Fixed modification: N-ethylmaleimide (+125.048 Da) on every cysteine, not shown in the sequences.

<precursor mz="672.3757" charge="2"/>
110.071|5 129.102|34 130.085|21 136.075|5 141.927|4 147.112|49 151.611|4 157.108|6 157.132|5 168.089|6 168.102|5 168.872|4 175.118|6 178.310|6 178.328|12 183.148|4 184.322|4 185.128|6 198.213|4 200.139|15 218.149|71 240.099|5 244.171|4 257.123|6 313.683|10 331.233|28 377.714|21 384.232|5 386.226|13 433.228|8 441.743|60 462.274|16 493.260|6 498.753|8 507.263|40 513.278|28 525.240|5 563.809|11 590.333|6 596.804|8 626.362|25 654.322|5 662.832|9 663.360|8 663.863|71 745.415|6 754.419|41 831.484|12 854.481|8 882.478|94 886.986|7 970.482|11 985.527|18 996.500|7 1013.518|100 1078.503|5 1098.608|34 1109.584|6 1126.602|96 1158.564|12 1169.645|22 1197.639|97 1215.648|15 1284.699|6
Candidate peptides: {"RNLELQQMLAK": "99%"}
Elemental formula: C57H102N18O17S | Precursor mass error: -1.7 ppm | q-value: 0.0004 | Precursor neutral mass: 1342.737 Da
Identified fragments:
110.071|5(unknown) 129.102|34(y1-H2O+) 130.085|21(y1-NH3+) 136.075|5(unknown) 141.927|4(unknown) 147.112|49(y1+) 151.611|4(unknown) 157.108|6(unknown) 157.132|5(int. LA-CO) 168.089|6(unknown) 168.102|5(unknown) 168.872|4(unknown) 175.118|6(unknown) 178.310|6(unknown) 178.328|12(unknown) 183.148|4(unknown) 184.322|4(unknown) 185.128|6(int. LA) 198.213|4(unknown) 200.139|15(y2-H2O+) 218.149|71(y2+) 240.099|5(unknown) 244.171|4(unknown) 257.123|6(int. QQ) 313.683|10(b5++) 331.233|28(y3+) 377.714|21(b6++) 384.232|5(b3+) 386.226|13(unknown) 433.228|8(b7-NH3++) 441.743|60(b7++) 462.274|16(y4+) 493.260|6(unknown) 498.753|8(b8-NH3++) 507.263|40(b8++) 513.278|28(b4+) 525.240|5(unknown) 563.809|11(b9++) 590.333|6(y5+) 596.804|8(unknown) 626.362|25(b5+) 654.322|5(unknown) 662.832|9(unknown) 663.360|8(unknown) 663.863|71(p-NH3++) 745.415|6(unknown) 754.419|41(b6+) 831.484|12(unknown) 854.481|8(a7+) 882.478|94(b7+) 886.986|7(unknown) 970.482|11(unknown) 985.527|18(a8+) 996.500|7(b8-NH3+) 1013.518|100(b8+) 1078.503|5(unknown) 1098.608|34(a9+) 1109.584|6(b9-NH3+) 1126.602|96(b9+) 1158.564|12(unknown) 1169.645|22(a10+) 1197.639|97(b10+) 1215.648|15(unknown) 1284.699|6(unknown)

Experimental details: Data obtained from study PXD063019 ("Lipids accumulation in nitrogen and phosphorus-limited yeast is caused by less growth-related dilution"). Species listed for the study: Yarrowia lipolytica and Rhodotorula toruloides. The protease here was trypsin. Method used for fragmentation: HCD.